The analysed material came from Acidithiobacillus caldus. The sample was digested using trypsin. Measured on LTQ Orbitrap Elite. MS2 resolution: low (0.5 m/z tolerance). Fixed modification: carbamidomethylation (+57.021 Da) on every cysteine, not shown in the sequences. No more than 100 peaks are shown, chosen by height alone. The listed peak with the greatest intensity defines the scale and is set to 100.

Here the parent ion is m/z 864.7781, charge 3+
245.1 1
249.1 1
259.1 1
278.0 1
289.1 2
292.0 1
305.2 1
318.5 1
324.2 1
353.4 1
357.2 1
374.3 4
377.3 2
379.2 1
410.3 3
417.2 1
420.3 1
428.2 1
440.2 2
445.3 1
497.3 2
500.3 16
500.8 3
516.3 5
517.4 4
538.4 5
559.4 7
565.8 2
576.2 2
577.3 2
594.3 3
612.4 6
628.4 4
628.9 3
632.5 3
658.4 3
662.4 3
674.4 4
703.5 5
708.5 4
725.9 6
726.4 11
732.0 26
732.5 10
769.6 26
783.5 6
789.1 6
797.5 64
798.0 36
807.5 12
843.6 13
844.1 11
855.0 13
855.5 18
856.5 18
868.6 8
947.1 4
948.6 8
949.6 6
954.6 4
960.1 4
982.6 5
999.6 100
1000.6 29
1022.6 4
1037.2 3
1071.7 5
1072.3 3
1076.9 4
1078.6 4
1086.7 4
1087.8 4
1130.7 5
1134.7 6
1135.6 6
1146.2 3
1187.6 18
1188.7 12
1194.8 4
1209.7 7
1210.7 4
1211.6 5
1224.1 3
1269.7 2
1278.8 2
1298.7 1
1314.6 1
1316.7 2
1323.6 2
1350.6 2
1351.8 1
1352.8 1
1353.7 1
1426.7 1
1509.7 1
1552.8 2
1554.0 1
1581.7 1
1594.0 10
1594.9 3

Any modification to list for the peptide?
No, none to report.

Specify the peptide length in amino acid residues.
The peptide is 24 residues long.

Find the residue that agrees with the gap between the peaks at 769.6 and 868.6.
The spacing comes out at 99.0. That corresponds to valine (V), residue mass 99.1.

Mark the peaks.
374.3 (y3 +AQR), 559.4 (y5 +NA), 674.4 (y6 +D), 999.6 (y9 +PDL), 500.3 (y9^2+), 1130.7 (y10 +M), 565.8 (y10^2+), 1187.6 (y11 +G), 594.3 (y11^2+), 658.4 (y12^2+ +Q), 1211.6 (y22^2+), 769.6 (b7), 868.6 (b8 +V), 703.5 (b13^2+), 732.0 (b14^2+ +G), 1594.0 (b15 +M), 797.5 (b15^2+), 960.1 (b18^2+ +PDL), 1209.7 (b23^2+), 982.6 (y9-NH3), 948.6 (b9-NH3), 949.6 (b9-NH3 iso1), 1000.6 (y9 iso1), 1188.7 (y11 iso1), 1594.9 (b15 iso1)

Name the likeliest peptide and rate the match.
GLLAREEVPALQQGMPDLDNAAQR (very strong, 99%)

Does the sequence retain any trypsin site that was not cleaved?
Missed sites: 1, after R5.

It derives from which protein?
Oxidoreductase (BAE30_09100, A0A1E7YV39), residues 310 to 333 (shared; other genes: 1).

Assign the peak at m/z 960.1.
The ion observed at m/z 960.1 is b18^2+. It represents the first 18 residues (GLLAREEVPALQQGMPDL), charge 2+.

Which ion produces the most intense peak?
That's y9 at m/z 999.6, in other words the last 9 residues (PDLDNAAQR), charge 1+.